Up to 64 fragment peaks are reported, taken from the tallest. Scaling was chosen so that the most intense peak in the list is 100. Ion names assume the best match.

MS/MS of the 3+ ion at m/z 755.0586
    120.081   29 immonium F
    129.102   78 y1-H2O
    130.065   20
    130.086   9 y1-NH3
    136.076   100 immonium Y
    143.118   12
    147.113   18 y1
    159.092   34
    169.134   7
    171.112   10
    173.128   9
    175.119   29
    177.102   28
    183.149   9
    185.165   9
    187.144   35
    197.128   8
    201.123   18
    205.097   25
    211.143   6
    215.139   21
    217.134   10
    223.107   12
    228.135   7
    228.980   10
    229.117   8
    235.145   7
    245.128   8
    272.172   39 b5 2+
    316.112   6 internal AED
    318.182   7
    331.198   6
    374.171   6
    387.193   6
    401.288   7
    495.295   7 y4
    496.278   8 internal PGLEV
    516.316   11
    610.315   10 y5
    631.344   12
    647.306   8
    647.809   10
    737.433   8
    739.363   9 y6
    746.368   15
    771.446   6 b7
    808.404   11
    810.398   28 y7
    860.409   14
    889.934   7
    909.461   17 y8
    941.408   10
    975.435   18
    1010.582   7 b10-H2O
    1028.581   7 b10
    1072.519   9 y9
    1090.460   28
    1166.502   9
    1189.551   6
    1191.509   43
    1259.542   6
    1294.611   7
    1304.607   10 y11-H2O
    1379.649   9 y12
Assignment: KFPGLEVLGSYYVAEDGKYK
How sure: 0.99
PTMs: none; Calculated monoisotopic mass: 2262.1572 Da; Error: -1.4 ppm; Share of listed intensity explained: 40%; Bond coverage: 11 of 19; Precursor neutral mass: 2262.154 Da; Residues whose order the peaks leave open: K1-L5, E6-V7, G9-S10, G17-Y19

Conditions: Proteolysis was carried out with trypsin. Fragmentation was carried out by HCD, with Orbitrap Exploris 480 as the instrument.